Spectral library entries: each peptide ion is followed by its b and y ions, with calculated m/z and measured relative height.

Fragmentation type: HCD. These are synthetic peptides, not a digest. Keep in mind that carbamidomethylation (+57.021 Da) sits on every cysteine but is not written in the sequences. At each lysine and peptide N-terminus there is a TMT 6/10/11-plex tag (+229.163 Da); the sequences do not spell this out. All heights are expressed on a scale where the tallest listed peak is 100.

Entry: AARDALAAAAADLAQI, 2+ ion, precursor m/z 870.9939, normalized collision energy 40
132.102:1% [y1]
260.160:2% [y2]
301.207:1% [b1]
485.288:13% [b8 2+]
520.806:24% [b9 2+]
528.346:1% [b3]
556.325:23% [b10 2+]
591.843:12% [b11 2+]
643.372:4% [b4]
649.357:100% [b12 2+]
705.899:6% [b13 2+]
714.410:1% [b5]
741.417:2% [b14 2+]
827.494:1% [b6]
898.531:2% [b7]
969.568:3% [b8]
1040.605:3% [b9]
1111.642:2% [b10]
1182.679:1% [b11]
1297.706:13% [b12]

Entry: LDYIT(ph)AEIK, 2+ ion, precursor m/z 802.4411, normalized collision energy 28
343.254:32% [b1]
376.276:61% [y1]
458.281:99% [b2]
489.360:44% [y2]
618.402:27% [y3]
621.345:31% [b3]
689.440:100% [y4]
734.429:45% [b4]
870.453:6% [y5]
1115.522:10% [b7]
1146.601:14% [y7]
1228.606:7% [b8]
1261.628:7% [y8]

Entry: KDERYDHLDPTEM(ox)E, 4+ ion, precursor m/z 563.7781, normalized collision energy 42
148.060:19% [y1]
294.218:2% [b1 2+]
295.096:13% [y2]
329.871:3% [b4 3+]
351.731:30% [b2 2+]
416.252:4% [b3 2+]
422.568:82% [b6 3+]
468.254:21% [b7 3+]
494.303:4% [b4 2+]
505.949:9% [b8 3+]
544.291:100% [b9 3+]
575.835:2% [b5 2+]
576.642:3% [b10 3+]
587.428:1% [b1]
610.325:1% [b11 3+]
633.348:34% [b6 2+]
701.878:13% [b7 2+]
702.351:4% [b13 3+]
702.455:8% [b2]
758.420:3% [b8 2+]
815.933:15% [b9 2+]

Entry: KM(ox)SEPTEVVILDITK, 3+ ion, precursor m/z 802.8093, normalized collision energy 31
376.276:17% [y1]
466.305:1% [y6 2+]
475.773:14% [b4 2+]
477.323:39% [y2]
524.299:2% [b5 2+]
574.823:4% [b6 2+]
590.407:26% [y3]
639.344:39% [b7 2+]
688.878:68% [b8 2+]
705.434:59% [y4]
738.413:100% [b9 2+]
793.466:2% [y12 2+]
794.955:57% [b10 2+]
818.518:53% [y5]
851.497:15% [b11 2+]
909.010:37% [b12 2+]
931.603:37% [y6]
950.538:6% [b4]
965.552:6% [b13 2+]
1016.076:4% [b14 2+]
1030.671:20% [y7]
1129.739:5% [y8]
1258.782:2% [y9]
1277.681:3% [b7]
1376.750:3% [b8]
1456.882:6% [y11]
1475.818:2% [b9]
1588.902:1% [b10]

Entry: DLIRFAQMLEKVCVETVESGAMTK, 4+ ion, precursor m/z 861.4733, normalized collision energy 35
304.686:9% [y3 2+]
345.197:14% [b1]
364.237:9% [b4 2+]
376.276:49% [y1]
458.281:4% [b2]
477.323:88% [y2]
537.319:6% [b7 2+]
571.365:4% [b3]
602.023:4% [b11 3+]
602.839:6% [b8 2+]
608.364:65% [y3]
635.046:14% [b12 3+]
659.381:6% [b9 2+]
679.401:39% [y4]
688.390:32% [b13 3+]
721.413:30% [b14 3+]
723.902:10% [b10 2+]
736.422:65% [y5]
764.427:96% [b15 3+]
798.109:96% [b16 3+]
823.455:85% [y6]
831.132:61% [b17 3+]
874.146:100% [b18 3+]
902.531:9% [b11 2+]
903.157:36% [b19 3+]
922.164:38% [b20 3+]
945.843:42% [b21 3+]
952.066:10% [b12 2+]
952.497:65% [y7]
989.523:10% [b22 3+]
1023.206:9% [b23 3+]
1032.081:9% [b13 2+]
1033.565:7% [y23 3+]
1051.566:16% [y8]
1081.615:4% [b14 2+]
1120.108:6% [y16 2+]
1146.136:19% [b15 2+]
1152.613:14% [y9]
1196.660:19% [b16 2+]
1246.194:7% [b17 2+]
1281.656:7% [y10]
1310.716:9% [b18 2+]
1380.724:4% [y11]
1382.743:6% [b20 2+]
1418.261:7% [b21 2+]

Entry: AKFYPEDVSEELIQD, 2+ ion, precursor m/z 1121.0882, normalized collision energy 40
134.045:4% [y1]
262.103:4% [y2]
301.207:5% [b1]
655.363:100% [b7 2+]
658.465:13% [b2]
704.897:19% [b8 2+]
748.414:22% [b9 2+]
805.534:14% [b3]
812.935:16% [b10 2+]
877.456:9% [b11 2+]
968.597:15% [b4]
1194.692:2% [b6]
1309.719:9% [b7]
1408.788:1% [b8]

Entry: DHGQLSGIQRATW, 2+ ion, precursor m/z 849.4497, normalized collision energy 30
205.097:6% [y1]
306.145:5% [y2]
345.197:100% [b1]
462.740:10% [b7 2+]
482.256:25% [b2]
519.282:7% [b8 2+]
533.283:5% [y4]
539.278:12% [b3]
583.312:10% [b9 2+]
661.362:38% [b10 2+]
667.336:21% [b4]
677.355:13% [y12 2+]
696.881:16% [b11 2+]
747.405:31% [b12 2+]
774.426:4% [y6]
780.420:19% [b5]
831.447:21% [y7]
867.452:6% [b6]
918.479:22% [y8]
924.474:6% [b7]
1031.563:14% [y9]
1037.558:16% [b8]
1159.622:10% [y10]
1165.616:5% [b9]
1216.643:25% [y11]
1353.702:57% [y12]

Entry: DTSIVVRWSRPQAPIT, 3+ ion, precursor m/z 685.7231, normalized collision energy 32
120.066:10% [y1]
330.202:40% [y3]
345.197:80% [b1]
401.239:10% [y4]
500.803:50% [b7 2+]
533.277:10% [b3]
626.351:20% [y6]
637.359:40% [b9 2+]
646.361:100% [b4]
715.409:40% [b10 2+]
745.429:30% [b5]
805.462:10% [y14 2+]
855.986:100% [y15 2+]
1055.563:20% [y9]